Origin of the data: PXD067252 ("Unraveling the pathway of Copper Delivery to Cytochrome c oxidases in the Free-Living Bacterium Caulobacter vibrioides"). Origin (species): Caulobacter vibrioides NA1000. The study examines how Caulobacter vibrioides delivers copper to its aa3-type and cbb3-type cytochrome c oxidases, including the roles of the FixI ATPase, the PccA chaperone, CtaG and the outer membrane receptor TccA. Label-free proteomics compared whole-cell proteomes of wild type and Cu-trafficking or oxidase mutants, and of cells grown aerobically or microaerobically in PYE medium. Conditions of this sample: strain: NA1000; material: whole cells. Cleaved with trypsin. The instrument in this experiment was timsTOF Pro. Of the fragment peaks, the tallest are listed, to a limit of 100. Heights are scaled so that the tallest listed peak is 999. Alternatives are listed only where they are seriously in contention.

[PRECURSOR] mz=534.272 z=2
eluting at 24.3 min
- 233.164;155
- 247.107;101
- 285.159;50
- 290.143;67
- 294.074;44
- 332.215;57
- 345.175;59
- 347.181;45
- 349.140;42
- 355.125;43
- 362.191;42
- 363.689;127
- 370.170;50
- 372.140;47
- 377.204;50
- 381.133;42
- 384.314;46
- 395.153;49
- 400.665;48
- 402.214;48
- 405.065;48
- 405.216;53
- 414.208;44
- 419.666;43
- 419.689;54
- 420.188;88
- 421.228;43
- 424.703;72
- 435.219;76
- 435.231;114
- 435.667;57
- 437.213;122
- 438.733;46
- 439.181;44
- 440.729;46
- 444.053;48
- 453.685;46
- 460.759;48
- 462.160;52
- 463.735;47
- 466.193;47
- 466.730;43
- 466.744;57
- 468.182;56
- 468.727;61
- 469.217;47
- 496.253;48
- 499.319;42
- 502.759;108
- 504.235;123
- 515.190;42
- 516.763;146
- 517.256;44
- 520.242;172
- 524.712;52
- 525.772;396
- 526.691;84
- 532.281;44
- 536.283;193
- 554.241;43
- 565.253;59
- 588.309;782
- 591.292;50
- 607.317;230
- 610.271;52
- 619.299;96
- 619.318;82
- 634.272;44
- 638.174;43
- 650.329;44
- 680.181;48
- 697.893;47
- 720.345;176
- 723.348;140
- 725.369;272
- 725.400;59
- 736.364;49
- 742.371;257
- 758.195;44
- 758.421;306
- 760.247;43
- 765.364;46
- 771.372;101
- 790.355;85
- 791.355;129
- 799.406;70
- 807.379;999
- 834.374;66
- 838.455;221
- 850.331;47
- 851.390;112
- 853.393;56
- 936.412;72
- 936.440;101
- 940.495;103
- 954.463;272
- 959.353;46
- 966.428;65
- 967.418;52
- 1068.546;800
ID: IFSTVDETR
Confidence in the match: 0.99
Modified residues: none
Chemical formula: C46H74N12O17
Calculated mass: 1066.5295 Da
Cleavages seen: 6 of 8
Measured neutral mass: 1066.529 Da
Ion assignments: y7 = 807.38, y8 = 954.46, y6 = 720.35, y4 = 520.24, a2 = 233.16, y8-H2O = 936.44, y5 = 619.30, y7-NH3 = 790.36, y8-H2O²⁺ = 468.73, y3 = 405.22, y8-NH3²⁺ = 469.22